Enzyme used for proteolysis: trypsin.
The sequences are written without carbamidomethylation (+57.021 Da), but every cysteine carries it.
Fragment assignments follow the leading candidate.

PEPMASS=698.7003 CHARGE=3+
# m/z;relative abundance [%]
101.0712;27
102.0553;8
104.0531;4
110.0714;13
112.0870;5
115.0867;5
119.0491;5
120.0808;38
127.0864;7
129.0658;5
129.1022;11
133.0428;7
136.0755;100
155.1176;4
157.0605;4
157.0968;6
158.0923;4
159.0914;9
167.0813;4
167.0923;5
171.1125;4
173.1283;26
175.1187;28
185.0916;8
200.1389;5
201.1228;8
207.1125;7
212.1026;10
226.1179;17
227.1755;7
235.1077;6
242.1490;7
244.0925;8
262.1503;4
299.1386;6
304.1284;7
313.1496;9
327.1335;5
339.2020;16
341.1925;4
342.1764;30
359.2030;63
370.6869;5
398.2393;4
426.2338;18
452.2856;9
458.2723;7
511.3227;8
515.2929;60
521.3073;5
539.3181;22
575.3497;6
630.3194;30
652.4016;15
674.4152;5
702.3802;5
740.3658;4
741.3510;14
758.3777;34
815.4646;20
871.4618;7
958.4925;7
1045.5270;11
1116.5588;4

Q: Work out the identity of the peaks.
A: 175.1187 is y_1 +R | 262.1503 is y_2 +S | 359.2030 is y_3 +P | 458.2723 is y_4 +V | 515.2929 is y_5 +G | 630.3194 is y_6 +D | 758.3777 is y_7 +Q | 871.4618 is y_8 +L | 958.4925 is y_9 +S | 1045.5270 is y_10 +S | 1116.5588 is y_11 +A | 185.0916 is b_2 +SP | 313.1496 is b_3 +Q | 426.2338 is b_4 +L | 539.3181 is b_5 +L | 652.4016 is b_6 +I | 815.4646 is b_7 +Y | 158.0923 is y_1-NH3 | 341.1925 is y_3-H2O | 342.1764 is y_3-NH3 | 740.3658 is y_7-H2O | 741.3510 is y_7-NH3 | 370.6869 is y_7-H2O++ | 167.0813 is b_2-H2O | 521.3073 is b_5-H2O | 157.0968 is a_2 | 398.2393 is a_4 | 511.3227 is a_5 | 173.1283 is internal SL-CO | 201.1228 is internal SL | 207.1125 is internal YA-CO | 226.1179 is internal PQ | 227.1755 is internal LL | 235.1077 is internal YA | 242.1490 is internal QL | 244.0925 is internal QD | 299.1386 is internal YY-CO | 327.1335 is internal YY | 339.2020 is internal PQL | 452.2856 is internal PQLL | 101.0712 is Imm-Q | 112.0870 is Imm-R-NH3 | 136.0755 is Imm-Y

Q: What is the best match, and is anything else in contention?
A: SPQLLIYYASSLQDGVPSR
How sure: 0.99

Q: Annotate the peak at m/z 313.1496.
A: The peak at m/z 313.1496 comes from b_3, that is, the first 3 residues (SPQ), charge 1+.

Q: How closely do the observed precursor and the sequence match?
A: The calculated m/z comes out at 698.7004, for an error of -0.1 ppm.

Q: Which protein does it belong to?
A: Ig-like domain-containing protein (ENSRNOG00000068268, M0R628), residues 58 to 76; it is shared, with other genes numbering 2.